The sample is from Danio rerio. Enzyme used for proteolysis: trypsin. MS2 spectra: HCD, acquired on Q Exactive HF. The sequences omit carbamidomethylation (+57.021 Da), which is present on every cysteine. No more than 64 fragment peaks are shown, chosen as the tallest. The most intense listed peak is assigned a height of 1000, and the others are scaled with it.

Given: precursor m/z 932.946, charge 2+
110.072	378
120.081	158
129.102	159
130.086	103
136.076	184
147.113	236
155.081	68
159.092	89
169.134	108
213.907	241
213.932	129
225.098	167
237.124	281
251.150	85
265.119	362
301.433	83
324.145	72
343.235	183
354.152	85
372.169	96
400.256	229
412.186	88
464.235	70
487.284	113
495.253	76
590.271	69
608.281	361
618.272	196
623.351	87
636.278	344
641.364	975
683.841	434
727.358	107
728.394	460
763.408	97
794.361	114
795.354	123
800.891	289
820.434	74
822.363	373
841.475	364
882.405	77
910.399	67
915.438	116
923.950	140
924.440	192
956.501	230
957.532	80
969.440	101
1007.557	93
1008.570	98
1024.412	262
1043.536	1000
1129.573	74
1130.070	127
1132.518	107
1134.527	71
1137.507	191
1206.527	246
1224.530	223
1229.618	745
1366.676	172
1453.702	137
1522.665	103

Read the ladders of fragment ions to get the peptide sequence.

The precursor m/z of 932.946 at charge 2+ translates to a neutral mass of 1863.877 Da.

In the y series, reading runs from the C-terminus and begins at water plus a proton (19.018):
y1 147.113: +128.095 = K
y3 343.235: +196.122 = tentatively P + V, order unknown
y4 400.256: +57.021 = G
y5 487.284: +87.028 = S
y7 641.364: +154.080 = tentatively G + P, order unknown
y8 728.394: +87.030 = S
y9 841.475: +113.081 = L/I
y10 956.501: +115.026 = D
y11 1043.536: +87.035 = S
y12 1229.618: +186.082 = W
y13 1366.676: +137.058 = H
y14 1453.702: +87.026 = S
Delta mass, final y ion to intact peptide (MH+): 411.18 = an open gap

b ions read from the N-terminal end; the starting point is a proton (1.007):
b2 265.119: +264.112 = tentatively T + Y, order unknown
b3 412.186: +147.067 = F
b5 636.278: +224.092 = tentatively H + S, order unknown
b6 822.363: +186.085 = W
b8 1024.412: +202.049 = tentatively D + S, order unknown
b9 1137.507: +113.095 = L/I
b10 1224.530: +87.023 = S
b ion 1522.665: +298.135 = an open gap
Gap between the last b ion and the whole peptide (MH+, less water): 324.21 = an open gap

Result: [264.112]FSHWSDLS[154.080]SG[196.122]K, incomplete where a mass is shown. Read L as L or I.

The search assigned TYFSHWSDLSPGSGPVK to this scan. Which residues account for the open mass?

TY weighs 264.111, for the gap of 264.112.
PG weighs 154.074, for the gap of 154.080.
PV weighs 196.121, for the gap of 196.122.
Its calculated mass is 1863.879 Da, and the precursor gives 1863.877.

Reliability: firm
Peaks accounted for: 147.113 is y1, 343.235 is y3, 400.256 is y4, 487.284 is y5, 641.364 is y7, 728.394 is y8, 841.475 is y9, 956.501 is y10, 1043.536 is y11, 1229.618 is y12, 1366.676 is y13, 683.841 is y13++, 1453.702 is y14, 727.358 is y14++, 800.891 is y15++, 265.119 is b2, 412.186 is b3, 636.278 is b5, 822.363 is b6, 1024.412 is b8, 1137.507 is b9, 1224.530 is b10, 1522.665 is b14, 129.102 is y1-H2O, 130.086 is y1-NH3, 623.351 is y7-H2O, 618.272 is b5-H2O, 1206.527 is b10-H2O, 237.124 is a2, 608.281 is a5, 794.361 is a6, 923.950 is p-H2O++, 924.440 is p-NH3++, 155.081 is internal-PG, 225.098 is internal-SH, 324.145 is internal-HW, 372.169 is internal-FSH, 495.253 is internal-PGSGPV, 110.072 is imm(H), 120.081 is imm(F), 136.076 is imm(Y), 159.092 is imm(W)